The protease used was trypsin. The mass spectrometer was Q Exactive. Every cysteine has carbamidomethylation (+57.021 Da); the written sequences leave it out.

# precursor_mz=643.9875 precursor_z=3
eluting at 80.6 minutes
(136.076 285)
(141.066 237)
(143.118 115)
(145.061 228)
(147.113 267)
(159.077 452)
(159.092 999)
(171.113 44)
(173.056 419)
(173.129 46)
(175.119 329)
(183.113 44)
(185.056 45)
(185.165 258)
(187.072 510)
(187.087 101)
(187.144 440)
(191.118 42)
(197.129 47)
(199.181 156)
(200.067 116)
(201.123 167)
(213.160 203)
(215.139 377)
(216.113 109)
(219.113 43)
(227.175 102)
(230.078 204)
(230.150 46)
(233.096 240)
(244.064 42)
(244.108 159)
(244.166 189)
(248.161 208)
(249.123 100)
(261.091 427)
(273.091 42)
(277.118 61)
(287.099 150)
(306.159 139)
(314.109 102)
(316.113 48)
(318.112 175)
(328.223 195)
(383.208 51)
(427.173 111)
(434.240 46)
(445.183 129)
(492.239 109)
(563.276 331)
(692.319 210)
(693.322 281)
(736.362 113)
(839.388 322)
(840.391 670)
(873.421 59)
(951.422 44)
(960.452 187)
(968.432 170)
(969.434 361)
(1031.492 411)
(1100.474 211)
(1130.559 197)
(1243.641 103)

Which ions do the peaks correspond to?
mz,ion
147.113,y1 +K
248.161,y2 +T
434.240,y3 +W
736.362,y6 +TNS
873.421,y7 +H
960.452,y8 +S
1031.492,y9 +A
1130.559,y10 +V
1243.641,y11 +L
173.056,b2 +DG
230.078,b3 +G
287.099,b4 +G
230.150,y2-H2O
145.061,a2
328.223,internal TLL
159.092,imm W

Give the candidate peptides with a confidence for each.
DGGGWTLLVASHTNSWTK (99%)

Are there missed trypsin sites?
None.

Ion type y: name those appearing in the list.
y1, y2, y3, y6, y7, y8, y9, y10 and y11.

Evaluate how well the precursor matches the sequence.
The calculated m/z equals 643.9866; accordingly, the error equals +1.3 ppm.

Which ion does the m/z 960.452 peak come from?
At m/z 960.452: y8, corresponding to the last 8 residues (SHTNSWTK), charge 1+.